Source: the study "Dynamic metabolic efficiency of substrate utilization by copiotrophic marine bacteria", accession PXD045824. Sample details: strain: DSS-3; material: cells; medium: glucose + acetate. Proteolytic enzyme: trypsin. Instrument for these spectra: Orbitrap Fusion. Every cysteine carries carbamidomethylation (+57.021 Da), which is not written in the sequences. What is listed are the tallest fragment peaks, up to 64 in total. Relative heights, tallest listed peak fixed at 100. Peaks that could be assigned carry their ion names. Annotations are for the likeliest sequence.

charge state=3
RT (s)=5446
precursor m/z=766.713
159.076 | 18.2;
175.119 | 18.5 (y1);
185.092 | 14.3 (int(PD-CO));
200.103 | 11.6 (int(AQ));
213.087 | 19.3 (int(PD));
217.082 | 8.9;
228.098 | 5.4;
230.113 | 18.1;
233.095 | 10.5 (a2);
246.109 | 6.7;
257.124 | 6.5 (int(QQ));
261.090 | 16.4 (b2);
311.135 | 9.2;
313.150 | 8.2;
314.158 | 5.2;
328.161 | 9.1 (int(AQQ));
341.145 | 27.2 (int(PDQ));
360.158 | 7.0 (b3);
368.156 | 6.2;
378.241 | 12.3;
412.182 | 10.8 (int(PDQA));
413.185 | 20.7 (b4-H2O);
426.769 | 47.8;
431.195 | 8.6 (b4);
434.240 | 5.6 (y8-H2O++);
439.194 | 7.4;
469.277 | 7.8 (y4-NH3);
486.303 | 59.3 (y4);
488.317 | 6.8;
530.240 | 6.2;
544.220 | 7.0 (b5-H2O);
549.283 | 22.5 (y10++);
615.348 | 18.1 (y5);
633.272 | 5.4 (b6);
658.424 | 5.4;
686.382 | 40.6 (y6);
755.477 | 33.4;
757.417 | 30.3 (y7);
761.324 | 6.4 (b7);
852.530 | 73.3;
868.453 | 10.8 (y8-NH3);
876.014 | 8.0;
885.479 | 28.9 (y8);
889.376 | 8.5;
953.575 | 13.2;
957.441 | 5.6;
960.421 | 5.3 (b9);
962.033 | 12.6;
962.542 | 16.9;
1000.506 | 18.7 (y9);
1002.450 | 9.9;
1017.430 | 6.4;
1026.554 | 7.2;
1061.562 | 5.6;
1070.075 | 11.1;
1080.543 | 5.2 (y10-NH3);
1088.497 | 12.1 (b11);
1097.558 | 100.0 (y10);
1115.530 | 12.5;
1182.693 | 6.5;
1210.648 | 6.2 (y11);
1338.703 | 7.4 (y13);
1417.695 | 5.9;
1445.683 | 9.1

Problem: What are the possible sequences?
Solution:
1) EMVAMAQQAGALPDQAAEPLTR: 99%
Further peaks fit a co-eluting peptide: SASEGDADRLITQTPPAVLVTR, charge 3, m/z 766.40; its peaks: b2 (159.076) | b3 (246.109) | y4 (488.317) | y6 (658.424) | y7 (755.477) | y8 (852.530) | y9 (953.575) | b10 (1002.450) | b11 (1115.530) | b14 (1445.683)